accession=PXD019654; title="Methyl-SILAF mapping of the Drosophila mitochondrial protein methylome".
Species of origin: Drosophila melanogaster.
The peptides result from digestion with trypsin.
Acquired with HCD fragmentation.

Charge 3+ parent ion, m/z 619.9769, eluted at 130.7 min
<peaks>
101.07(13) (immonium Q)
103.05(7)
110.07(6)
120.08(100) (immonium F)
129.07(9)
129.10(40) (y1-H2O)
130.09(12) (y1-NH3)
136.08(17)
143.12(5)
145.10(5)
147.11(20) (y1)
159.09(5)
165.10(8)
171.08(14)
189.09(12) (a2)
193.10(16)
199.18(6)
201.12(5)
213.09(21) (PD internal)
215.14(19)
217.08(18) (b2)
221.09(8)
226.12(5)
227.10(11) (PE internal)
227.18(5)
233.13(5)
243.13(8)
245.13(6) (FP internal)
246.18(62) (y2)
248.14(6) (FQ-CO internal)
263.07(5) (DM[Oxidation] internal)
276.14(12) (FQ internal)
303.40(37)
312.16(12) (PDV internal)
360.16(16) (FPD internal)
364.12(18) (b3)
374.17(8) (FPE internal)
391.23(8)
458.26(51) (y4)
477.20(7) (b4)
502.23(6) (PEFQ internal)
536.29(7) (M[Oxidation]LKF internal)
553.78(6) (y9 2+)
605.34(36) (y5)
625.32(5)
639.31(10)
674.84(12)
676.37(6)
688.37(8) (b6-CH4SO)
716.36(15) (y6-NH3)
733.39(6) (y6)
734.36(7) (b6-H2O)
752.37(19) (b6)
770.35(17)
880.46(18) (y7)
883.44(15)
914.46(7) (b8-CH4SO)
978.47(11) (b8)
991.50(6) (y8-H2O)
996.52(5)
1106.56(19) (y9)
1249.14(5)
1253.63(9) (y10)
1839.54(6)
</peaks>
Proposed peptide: TDM[Oxidation]LKFPEFQFPDVK - 99%
PTMs: oxidation on M3; Formula: C87H128N18O25S; Calculated monoisotopic mass: 1856.9019 Da; Precursor error: +3.8 ppm; Matched intensity: 69%; Organism: Drosophila melanogaster; Order not shown by the fragments: T1-D2, P7-E8, P12-D13